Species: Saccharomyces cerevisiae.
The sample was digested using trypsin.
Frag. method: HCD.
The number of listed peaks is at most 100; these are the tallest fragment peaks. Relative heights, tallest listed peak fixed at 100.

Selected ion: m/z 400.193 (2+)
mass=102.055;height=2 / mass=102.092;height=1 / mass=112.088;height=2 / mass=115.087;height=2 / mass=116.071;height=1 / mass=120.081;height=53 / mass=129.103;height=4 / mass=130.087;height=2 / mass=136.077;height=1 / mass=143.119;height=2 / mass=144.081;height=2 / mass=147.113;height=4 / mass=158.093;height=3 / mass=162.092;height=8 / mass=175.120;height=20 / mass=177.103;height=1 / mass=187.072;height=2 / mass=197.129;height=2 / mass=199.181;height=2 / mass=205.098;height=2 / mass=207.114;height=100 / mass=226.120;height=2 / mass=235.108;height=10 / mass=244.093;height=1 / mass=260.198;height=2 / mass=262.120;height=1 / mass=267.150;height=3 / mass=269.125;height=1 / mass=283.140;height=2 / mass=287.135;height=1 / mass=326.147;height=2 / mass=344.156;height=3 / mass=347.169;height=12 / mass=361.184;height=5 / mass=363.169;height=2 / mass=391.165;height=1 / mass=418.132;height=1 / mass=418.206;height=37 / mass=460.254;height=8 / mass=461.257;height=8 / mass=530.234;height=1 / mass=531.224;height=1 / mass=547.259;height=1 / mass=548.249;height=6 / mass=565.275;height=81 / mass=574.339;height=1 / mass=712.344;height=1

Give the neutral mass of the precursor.
Computed: 798.371 Da. Method: (m/z − 1.00728) × 2.

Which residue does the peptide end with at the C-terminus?
Arginine, symbol R.

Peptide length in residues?
Its length is 7 residues.

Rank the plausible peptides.
SFFGGER - 99%

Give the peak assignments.
mz,ion
175.120,y1
361.184,y3
418.206,y4
565.275,y5
283.140,y5++
712.344,y6
235.108,b2
158.093,y1-NH3
287.135,y2-NH3
344.156,y3-NH3
547.259,y5-H2O
548.249,y5-NH3
207.114,a2
177.103,internal FG-CO
187.072,internal GE
205.098,internal FG
244.093,internal GGE
262.120,internal FGG
391.165,internal FGGE
102.055,Imm-E
112.088,Imm-R-NH3
120.081,Imm-F

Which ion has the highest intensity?
The identity of the m/z 207.114 peak is a2: the first 2 residues (SF), charge 1+, minus CO.